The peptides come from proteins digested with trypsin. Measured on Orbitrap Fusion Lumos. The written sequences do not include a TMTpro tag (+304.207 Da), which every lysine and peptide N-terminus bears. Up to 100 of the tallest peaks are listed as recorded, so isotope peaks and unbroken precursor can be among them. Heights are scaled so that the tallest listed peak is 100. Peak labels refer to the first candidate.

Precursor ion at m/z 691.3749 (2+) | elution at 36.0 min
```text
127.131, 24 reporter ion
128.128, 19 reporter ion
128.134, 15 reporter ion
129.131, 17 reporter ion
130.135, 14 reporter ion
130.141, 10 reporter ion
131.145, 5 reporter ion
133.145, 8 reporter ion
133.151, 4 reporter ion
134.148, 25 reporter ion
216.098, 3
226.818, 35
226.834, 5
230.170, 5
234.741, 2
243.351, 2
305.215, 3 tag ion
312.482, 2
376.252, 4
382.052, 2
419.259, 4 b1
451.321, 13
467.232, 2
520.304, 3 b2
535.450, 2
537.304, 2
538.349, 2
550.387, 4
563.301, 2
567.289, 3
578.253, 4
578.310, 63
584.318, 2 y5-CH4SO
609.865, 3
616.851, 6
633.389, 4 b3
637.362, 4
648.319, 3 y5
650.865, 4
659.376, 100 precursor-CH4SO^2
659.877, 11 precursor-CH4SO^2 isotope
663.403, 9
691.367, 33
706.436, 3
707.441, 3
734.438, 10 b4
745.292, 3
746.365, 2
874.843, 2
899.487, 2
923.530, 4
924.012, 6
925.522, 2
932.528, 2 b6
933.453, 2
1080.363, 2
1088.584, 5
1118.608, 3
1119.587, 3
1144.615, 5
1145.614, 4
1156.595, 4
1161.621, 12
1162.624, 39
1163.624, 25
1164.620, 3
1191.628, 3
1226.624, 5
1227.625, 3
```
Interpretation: NTLTPTQM(+15.99)R
Probability: 90%
Runners-up: n/a
PTMs: oxidation on M8
Explained intensity: 44%
Cleavages seen: 5 of 8
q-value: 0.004